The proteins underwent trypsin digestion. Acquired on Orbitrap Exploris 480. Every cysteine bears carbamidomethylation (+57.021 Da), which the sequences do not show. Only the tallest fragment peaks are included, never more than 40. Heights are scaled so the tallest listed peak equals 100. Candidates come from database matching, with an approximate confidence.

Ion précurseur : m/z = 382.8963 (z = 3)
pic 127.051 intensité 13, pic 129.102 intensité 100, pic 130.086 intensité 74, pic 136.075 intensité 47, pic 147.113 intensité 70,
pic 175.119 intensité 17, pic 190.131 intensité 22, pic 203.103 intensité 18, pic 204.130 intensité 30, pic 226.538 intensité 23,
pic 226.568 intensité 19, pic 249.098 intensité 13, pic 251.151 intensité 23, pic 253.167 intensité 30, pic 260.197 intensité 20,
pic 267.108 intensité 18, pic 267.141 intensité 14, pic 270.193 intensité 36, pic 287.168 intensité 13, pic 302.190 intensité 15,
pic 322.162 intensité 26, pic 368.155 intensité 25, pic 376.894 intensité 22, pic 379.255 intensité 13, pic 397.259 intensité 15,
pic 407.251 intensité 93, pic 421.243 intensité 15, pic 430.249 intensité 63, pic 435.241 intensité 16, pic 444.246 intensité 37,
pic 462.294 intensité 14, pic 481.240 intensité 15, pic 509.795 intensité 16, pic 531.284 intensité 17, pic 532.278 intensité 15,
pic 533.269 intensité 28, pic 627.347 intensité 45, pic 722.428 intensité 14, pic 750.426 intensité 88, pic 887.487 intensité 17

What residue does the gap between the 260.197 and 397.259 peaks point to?
The observed gap, 137.062, agrees with the residue mass of histidine (H), 137.059.

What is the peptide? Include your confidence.
IRHLTEHLK [0.99]

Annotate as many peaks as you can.
y1 = 147.113, y2 = 260.197, y3 = 397.259, y5 = 627.347, b2 = 270.193, b3 = 407.251, b3++ = 204.130, b6 = 750.426, b7 = 887.487, b7++ = 444.246, y1-H2O = 129.102, y1-NH3 = 130.086, b2-NH3 = 253.167, b5-H2O++ = 302.190, b7-H2O++ = 435.241, a3 = 379.255, a6 = 722.428, prec-H2O+++ = 376.894, internal EH-H2O = 249.098, internal HL = 251.151, internal EH = 267.108, internal TEH = 368.155, internal HLTE = 481.240

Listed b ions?
b2, b3, b6 and b7.